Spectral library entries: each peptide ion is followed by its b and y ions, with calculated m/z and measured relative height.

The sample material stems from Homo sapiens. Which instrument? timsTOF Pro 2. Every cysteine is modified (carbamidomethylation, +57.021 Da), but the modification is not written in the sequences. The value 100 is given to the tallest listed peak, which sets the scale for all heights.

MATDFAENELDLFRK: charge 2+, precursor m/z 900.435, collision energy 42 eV
419.159, 78 <b(4)> | 450.282, 71 <y(3)> | 563.366, 67 <y(4)> | 566.228, 83 <b(5)> | 678.393, 90 <y(5)> | 766.308, 42 <b(7)> | 791.477, 61 <y(6)> | 920.520, 79 <y(7)> | 1009.393, 6 <b(9)> | 1034.563, 100 <y(8)> |
1122.477, 47 <b(10)> | 1163.605, 56 <y(9)> | 1234.643, 18 <y(10)> | 1237.504, 34 <b(11)> | 1381.711, 55 <y(11)> | 1496.738, 51 <y(12)>

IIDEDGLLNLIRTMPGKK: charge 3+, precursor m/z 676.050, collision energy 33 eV
227.175, 46 <b(2)> | 429.282, 24 <y(4)> | 579.345, 38 <y(10)(2+)> | 720.940, 30 <y(13)(2+)> | 756.377, 25 <b(7)> | 778.453, 28 <y(14)(2+)> | 817.471, 22 <y(7)> | 842.974, 36 <y(15)(2+)> | 900.488, 100 <y(16)(2+)> | 957.030, 61 <y(17)(2+)> |
1043.639, 19 <y(9)> | 1157.682, 18 <y(10)>

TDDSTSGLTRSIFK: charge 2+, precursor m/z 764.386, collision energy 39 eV
294.181, 100 <y(2)> | 332.109, 85 <b(3)> | 407.265, 65 <y(3)> | 419.141, 92 <b(4)> | 520.189, 69 <b(5)> | 607.221, 53 <b(6)> | 650.398, 72 <y(5)> | 664.242, 50 <b(7)> | 751.446, 80 <y(6)> | 921.552, 69 <y(8)> |
1008.584, 82 <y(9)> | 1034.475, 66 <b(10)> | 1109.631, 29 <y(10)> | 1121.507, 65 <b(11)> | 1196.663, 41 <y(11)> | 1234.591, 41 <b(12)> | 1381.659, 36 <b(13)>

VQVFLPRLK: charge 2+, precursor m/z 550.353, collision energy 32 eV
228.134, 46 <b(2)> | 260.197, 39 <y(2)> | 513.351, 100 <y(4)> | 587.355, 13 <b(5)> | 626.435, 32 <y(5)> | 773.503, 73 <y(6)> | 872.572, 66 <y(7)> | 1000.630, 31 <y(8)>

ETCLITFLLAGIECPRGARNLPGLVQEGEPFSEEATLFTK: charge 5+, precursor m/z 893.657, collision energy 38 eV
391.128, 4 <b(3)> | 395.229, 32 <y(3)> | 504.212, 22 <b(4)> | 508.313, 36 <y(4)> | 609.361, 29 <y(5)> | 617.296, 40 <b(5)> | 635.322, 100 <y(11)(2+)> | 680.398, 14 <y(6)> | 718.344, 26 <b(6)> | 809.440, 43 <y(7)> |
865.412, 4 <b(7)> | 938.483, 19 <y(8)> | 962.981, 41 <y(17)(2+)> | 978.496, 25 <b(8)> | 991.491, 25 <y(18)(2+)> | 1025.515, 33 <y(9)> | 1091.581, 14 <b(9)> | 1096.560, 39 <y(20)(2+)> | 1153.581, 19 <y(21)(2+)> | 1162.618, 10 <b(10)> |
1172.583, 4 <y(10)> | 1219.639, 35 <b(11)> | 1269.636, 35 <y(11)> | 1270.659, 15 <b(23)(2+)> | 1295.661, 15 <y(24)(2+)> | 1376.735, 14 <b(25)(2+)> | 1455.700, 3 <y(13)>

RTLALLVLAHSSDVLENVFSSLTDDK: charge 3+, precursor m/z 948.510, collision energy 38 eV
478.214, 40 <y(4)> | 544.851, 9 <b(10)(2+)> | 588.367, 85 <b(11)(2+)> | 591.298, 54 <y(5)> | 631.883, 100 <b(12)(2+)> | 738.930, 59 <b(14)(2+)> | 951.635, 33 <b(9)> | 966.549, 43 <b(18)(2+)> | 1040.083, 48 <b(19)(2+)> | 1254.585, 30 <y(11)> |
1367.669, 16 <y(12)>